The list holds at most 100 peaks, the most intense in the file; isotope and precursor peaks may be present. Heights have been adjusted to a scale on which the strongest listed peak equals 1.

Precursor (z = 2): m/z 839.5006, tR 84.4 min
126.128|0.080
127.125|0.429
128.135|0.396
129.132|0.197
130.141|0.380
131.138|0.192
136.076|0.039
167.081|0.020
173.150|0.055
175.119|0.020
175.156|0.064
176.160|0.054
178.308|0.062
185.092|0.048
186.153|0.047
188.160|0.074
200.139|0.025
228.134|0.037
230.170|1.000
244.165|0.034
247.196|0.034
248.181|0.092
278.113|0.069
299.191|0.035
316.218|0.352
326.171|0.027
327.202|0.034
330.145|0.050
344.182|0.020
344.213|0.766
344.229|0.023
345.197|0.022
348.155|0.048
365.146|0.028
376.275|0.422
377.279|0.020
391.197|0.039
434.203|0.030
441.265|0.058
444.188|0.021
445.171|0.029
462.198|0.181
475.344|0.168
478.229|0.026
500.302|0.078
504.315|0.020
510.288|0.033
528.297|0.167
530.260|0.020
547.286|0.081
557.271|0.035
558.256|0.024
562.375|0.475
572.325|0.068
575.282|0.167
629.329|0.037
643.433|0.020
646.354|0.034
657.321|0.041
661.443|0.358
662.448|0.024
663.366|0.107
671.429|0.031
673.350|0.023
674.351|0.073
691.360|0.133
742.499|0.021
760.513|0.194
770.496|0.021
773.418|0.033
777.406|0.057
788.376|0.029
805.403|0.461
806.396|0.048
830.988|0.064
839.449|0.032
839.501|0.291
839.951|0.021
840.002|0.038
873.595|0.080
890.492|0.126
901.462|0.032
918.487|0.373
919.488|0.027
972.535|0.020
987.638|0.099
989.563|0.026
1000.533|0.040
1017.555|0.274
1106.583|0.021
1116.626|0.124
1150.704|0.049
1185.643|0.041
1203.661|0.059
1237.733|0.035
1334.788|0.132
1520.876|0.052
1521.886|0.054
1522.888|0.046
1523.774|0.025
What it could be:
1. [TMT6plex]-NPSYNLVVSVK[TMT6plex]	99%
PTMs: a TMT 6/10/11-plex tag on the N-terminus and a TMT 6/10/11-plex tag on K11; Explained intensity: 86%; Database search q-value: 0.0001; From protein: Cadherin-17 (Cdh17, Q9R100); Residues the ladder does not order: none
What each peak is: tag reporter = 126.128, tag reporter = 127.125, tag reporter = 128.135, tag reporter = 129.132, tag reporter = 130.141, tag reporter = 131.138, Y immonium = 136.076, int PS-H2O = 167.081, int PS = 185.092, int NL-CO = 200.139, int NL = 228.134, cleaved tag = 230.170, int YN = 278.113, a1+ = 316.218, int NLV = 327.202, int PSY-H2O = 330.145, b1+ = 344.213, int PSY = 348.155, int SYN = 365.146, y1+ = 376.275, y1+ isotope = 377.279, int YNL = 391.197, b2+ = 441.265, int PSYN = 462.198, y2+ = 475.344, int SYNL = 478.229, a3+ = 500.302, b3-H2O+ = 510.288, b3+ = 528.297, y3+ = 562.375, int PSYNL = 575.282, y4-H2O+ = 643.433, y4+ = 661.443, y4+ isotope = 662.448, a4+ = 663.366, b4-H2O+ = 673.350, int PSYNLV = 674.351, b4+ = 691.360, y5-H2O+ = 742.499, y5+ = 760.513, a5+ = 777.406, b5-NH3+ = 788.376, b5+ = 805.403, precursor-NH3++ = 830.988, precursor++ = 839.501, precursor++ isotope = 840.002, y6+ = 873.595, a6+ = 890.492, b6-NH3+ = 901.462, b6+ = 918.487, b6+ isotope = 919.488, y7+ = 987.638, a7+ = 989.563, b7-NH3+ = 1000.533, b7+ = 1017.555, b8+ = 1116.626, y8+ = 1150.704, b9-H2O+ = 1185.643, b9+ = 1203.661, y9+ = 1237.733, y10+ = 1334.788

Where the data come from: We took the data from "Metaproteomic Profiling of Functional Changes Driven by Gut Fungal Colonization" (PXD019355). Species of origin: Mus musculus. The sample: material: jejunal tissue. The peptides result from digestion with trypsin. Acquisition details: instrument Orbitrap Fusion Lumos, fragmentation HCD.